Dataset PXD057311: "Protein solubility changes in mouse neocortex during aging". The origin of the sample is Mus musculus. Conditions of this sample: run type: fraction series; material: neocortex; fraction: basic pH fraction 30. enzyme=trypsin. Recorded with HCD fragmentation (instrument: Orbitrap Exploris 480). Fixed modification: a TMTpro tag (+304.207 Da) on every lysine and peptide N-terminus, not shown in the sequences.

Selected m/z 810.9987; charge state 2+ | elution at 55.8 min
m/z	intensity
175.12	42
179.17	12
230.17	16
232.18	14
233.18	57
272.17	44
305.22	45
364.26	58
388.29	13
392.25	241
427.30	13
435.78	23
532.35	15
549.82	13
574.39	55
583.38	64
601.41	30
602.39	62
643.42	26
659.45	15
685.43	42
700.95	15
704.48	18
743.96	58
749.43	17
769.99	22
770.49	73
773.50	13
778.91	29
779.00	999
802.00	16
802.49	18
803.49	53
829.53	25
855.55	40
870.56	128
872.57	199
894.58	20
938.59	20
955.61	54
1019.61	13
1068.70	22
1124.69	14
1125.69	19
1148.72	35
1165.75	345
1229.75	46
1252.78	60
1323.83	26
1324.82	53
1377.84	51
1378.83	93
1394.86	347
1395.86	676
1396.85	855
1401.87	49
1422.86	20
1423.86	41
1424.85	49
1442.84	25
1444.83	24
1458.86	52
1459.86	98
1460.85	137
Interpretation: SPLM[Oxidation]PAKPR
How sure: 0.90
Mods: oxidation on M4 | Molecular formula: C60[13C]14H127N15[15N]4O18S | Monoisotopic mass: 1619.9678 Da | Mass error: +9.3 ppm | Cleavages seen: 6 of 8 | Protein match: Myelin-associated oligodendrocyte basic protein (Mobp, Q9D2P8) | Neutral mass: 1619.983 Da | Stretches of unproven order: P2-L3, P5-A6
Matched peaks:
175.12	42	y1+
179.17	12	unknown
230.17	16	unknown
232.18	14	unknown
233.18	57	unknown
272.17	44	y2+
305.22	45	whole tag
364.26	58	a1+
388.29	13	unknown
392.25	241	b1+
427.30	13	unknown
435.78	23	unknown
532.35	15	unknown
549.82	13	unknown
574.39	55	a3+
583.38	64	unknown
601.41	30	unknown
602.39	62	b3+
643.42	26	unknown
659.45	15	unknown
685.43	42	b4-CH4SO+
700.95	15	unknown
704.48	18	y3+
743.96	58	unknown
749.43	17	b4+
769.99	22	unknown
770.49	73	unknown
773.50	13	unknown
778.91	29	unknown
779.00	999	precursor-CH4SO++
802.00	16	precursor-H2O++
802.49	18	precursor-NH3++
803.49	53	unknown
829.53	25	unknown
855.55	40	y5-NH3+
870.56	128	unknown
872.57	199	y5+
894.58	20	unknown
938.59	20	unknown
955.61	54	y6-CH4SO+
1019.61	13	y6+
1068.70	22	y7-CH4SO+
1124.69	14	unknown
1125.69	19	unknown
1148.72	35	unknown
1165.75	345	y8-CH4SO+
1229.75	46	y8+
1252.78	60	unknown
1323.83	26	unknown
1324.82	53	unknown
1377.84	51	unknown
1378.83	93	unknown
1394.86	347	unknown
1395.86	676	unknown
1396.85	855	unknown
1401.87	49	unknown
1422.86	20	unknown
1423.86	41	unknown
1424.85	49	unknown
1442.84	25	unknown
1444.83	24	unknown
1458.86	52	unknown
1459.86	98	unknown
1460.85	137	unknown